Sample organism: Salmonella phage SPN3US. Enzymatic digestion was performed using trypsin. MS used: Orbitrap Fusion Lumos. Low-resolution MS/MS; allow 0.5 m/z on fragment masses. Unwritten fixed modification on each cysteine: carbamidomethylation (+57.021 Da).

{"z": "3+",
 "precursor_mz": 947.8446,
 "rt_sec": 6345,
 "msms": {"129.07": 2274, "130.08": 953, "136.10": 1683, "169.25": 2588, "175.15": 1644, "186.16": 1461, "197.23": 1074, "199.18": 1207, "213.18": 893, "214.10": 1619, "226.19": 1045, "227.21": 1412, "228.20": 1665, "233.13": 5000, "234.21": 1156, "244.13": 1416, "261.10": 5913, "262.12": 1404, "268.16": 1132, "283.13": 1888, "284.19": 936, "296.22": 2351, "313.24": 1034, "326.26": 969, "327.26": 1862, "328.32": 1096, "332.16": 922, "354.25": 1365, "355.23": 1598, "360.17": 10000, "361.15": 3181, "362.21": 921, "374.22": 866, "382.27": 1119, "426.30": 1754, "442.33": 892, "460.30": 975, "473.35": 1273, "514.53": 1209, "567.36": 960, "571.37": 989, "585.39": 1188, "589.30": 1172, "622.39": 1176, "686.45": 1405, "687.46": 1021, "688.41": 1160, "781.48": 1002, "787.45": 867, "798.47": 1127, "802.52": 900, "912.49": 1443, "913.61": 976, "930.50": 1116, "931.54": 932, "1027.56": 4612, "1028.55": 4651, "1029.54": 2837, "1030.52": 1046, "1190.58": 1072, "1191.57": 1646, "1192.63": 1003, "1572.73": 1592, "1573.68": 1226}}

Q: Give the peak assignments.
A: 175.15: y1; 460.30: y3; 589.30: y4; 688.41: y5; 930.50: y7; 1027.56: y8; 514.53: y8++; 1190.58: y9; 1028.55: y17++; 261.10: b2; 360.17: b3; 473.35: b4; 1191.57: b21++; 442.33: y3-H2O; 912.49: y7-H2O; 233.13: a2; 332.16: a3; 686.45: b6 or y17+++; 136.10: immonium Y; 361.15: b3 isotope; 913.61: y7-H2O isotope

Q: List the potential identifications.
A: M[+15.9949]LVINVVEDKIPANVYPELVEWVR (confidence 0.99)

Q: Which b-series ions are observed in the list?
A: b2, b3, b4 and b21.

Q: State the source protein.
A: Putative acetyltransferase (SPN3US_0088, G5DEI1), residues 1 to 24.

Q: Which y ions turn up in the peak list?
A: y1, y3, y4, y5, y7, y8, y9 and y17.

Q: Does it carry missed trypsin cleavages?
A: 1, on the C-terminal side of K10.